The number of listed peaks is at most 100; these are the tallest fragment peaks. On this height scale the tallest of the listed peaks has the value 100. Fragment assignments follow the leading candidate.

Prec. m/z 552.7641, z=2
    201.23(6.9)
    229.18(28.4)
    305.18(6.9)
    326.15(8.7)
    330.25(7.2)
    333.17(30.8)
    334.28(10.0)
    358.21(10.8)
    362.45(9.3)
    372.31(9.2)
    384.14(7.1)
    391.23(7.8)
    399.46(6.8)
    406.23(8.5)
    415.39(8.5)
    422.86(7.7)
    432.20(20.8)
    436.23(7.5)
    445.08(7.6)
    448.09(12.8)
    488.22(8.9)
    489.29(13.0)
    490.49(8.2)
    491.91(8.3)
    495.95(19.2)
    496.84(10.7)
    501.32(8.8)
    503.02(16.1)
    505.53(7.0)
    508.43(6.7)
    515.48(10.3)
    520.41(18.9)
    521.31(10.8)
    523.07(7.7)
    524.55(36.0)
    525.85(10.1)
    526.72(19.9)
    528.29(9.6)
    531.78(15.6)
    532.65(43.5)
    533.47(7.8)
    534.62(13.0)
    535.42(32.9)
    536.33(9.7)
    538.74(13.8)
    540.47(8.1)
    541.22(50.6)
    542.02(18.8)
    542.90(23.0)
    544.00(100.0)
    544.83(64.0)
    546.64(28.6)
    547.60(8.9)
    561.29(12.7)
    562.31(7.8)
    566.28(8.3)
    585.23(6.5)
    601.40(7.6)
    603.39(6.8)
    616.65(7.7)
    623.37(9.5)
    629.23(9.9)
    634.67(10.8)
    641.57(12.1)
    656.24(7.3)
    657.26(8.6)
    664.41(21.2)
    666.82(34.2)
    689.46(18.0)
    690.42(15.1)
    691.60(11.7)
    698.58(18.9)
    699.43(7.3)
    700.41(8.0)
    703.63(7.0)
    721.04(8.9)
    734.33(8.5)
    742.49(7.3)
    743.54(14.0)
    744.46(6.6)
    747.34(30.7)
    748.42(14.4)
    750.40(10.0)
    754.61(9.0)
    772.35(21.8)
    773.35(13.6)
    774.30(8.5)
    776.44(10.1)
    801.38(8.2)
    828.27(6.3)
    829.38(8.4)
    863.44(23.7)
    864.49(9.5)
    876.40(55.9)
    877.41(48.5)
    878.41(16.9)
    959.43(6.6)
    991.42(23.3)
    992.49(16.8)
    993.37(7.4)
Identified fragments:
- 201.23: a2
- 229.18: b2
- 330.25: a3
- 333.17: y2
- 358.21: b3
- 448.09: y3
- 544.00: prec-H2O²⁺
- 561.29: y4
- 657.26: b6
- 747.34: y6
- 748.42: y6 13C
- 772.35: b7
- 773.35: b7 13C
- 876.40: y7
- 991.42: y8
- 992.49: y8 13C
Interpretation: IDEGELDWK
Conf.: 0.99
PTMs: none
Precursor mass error: +0.1 ppm
Matched intensity: 26%
Cleavages seen: 6 of 8
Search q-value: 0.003
Protein match: inorganic diphosphatase (KP509_30G003600, A0A8T2R073)
Location: 199-207
Peptide ends: one end was not made by the enzyme

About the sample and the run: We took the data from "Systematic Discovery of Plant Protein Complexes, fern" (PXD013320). Sample origin: Ceratopteris richardii. Proteins were subjected to digestion with trypsin. Note that the instrument was Orbitrap Fusion. Fragment tolerance: 0.5 m/z.